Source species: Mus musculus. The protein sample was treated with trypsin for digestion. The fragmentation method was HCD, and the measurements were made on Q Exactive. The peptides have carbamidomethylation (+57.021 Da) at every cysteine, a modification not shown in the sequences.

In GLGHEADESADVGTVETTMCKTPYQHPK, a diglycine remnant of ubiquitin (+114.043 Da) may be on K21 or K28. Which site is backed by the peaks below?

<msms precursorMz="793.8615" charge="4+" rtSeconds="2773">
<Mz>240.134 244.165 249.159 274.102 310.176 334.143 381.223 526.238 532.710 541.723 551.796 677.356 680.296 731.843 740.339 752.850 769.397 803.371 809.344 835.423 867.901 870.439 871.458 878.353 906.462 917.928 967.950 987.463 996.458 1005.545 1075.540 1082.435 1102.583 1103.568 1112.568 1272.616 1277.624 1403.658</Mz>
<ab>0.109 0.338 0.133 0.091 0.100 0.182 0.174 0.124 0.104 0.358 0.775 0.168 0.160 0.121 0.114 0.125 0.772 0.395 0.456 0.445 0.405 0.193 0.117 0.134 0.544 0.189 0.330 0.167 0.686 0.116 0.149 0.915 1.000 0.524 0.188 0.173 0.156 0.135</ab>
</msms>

The signal assigned to y2 at 244.165, y6 at 769.397 and y7 at 870.439 is compatible with K21 and not with K28. The modification is placed on K21, which gives GLGHEADESADVGTVETTMCK(gg)TPYQHPK.

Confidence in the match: confident, 99%
Annotated peaks: {"1082.435": "b11", "769.397": "y6", "996.458": "y16^2", "809.344": "b8", "867.901": "y13^2", "803.371": "y12^2", "541.723": "b11^2", "244.165": "y2", "967.950": "y15^2", "870.439": "y7", "1112.568": "y8", "334.143": "internal-TTM", "381.223": "y3", "1272.616": "y9", "987.463": "y16-H2O^2", "680.296": "b7", "1403.658": "y10", "878.353": "b9-H2O", "752.850": "y11^2", "526.238": "internal-PYQH", "532.710": "b11-H2O^2", "274.102": "internal-SAD"}